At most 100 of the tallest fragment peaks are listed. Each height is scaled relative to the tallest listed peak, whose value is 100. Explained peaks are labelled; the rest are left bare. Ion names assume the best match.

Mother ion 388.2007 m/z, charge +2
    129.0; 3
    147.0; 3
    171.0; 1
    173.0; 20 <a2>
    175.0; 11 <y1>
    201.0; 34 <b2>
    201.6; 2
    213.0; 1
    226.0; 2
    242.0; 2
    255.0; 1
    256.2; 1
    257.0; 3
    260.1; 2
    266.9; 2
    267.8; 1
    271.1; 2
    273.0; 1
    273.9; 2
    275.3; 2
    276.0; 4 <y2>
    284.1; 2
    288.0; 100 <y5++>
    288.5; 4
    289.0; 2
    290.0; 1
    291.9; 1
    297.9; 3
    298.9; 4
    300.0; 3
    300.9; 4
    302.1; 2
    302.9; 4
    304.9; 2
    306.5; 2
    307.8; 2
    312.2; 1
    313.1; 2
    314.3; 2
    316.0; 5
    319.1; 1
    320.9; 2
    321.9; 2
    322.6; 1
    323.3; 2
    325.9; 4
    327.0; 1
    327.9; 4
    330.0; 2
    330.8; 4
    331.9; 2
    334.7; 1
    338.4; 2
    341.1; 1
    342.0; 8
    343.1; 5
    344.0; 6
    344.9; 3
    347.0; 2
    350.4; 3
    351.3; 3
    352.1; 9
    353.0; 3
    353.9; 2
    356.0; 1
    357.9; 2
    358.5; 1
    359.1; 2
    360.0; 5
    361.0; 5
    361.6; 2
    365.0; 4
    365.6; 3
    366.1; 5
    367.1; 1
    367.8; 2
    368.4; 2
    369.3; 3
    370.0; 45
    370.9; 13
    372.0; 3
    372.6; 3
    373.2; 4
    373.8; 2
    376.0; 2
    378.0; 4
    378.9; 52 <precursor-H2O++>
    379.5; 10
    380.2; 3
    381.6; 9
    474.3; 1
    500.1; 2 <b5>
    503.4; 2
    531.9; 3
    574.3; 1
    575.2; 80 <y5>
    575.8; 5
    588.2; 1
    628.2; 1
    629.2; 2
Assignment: EAAEVTR
Probability: 25%
Could also be: EASEALR 10%
The evidence is split between these peptides.
Measured neutral mass: 774.387 Da

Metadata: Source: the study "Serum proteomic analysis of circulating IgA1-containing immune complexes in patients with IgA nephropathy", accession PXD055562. This one is from Homo sapiens. Proteolytic enzyme: trypsin. MS instrument: LTQ Orbitrap Velos. Expect fragment mass errors of up to 0.5 m/z.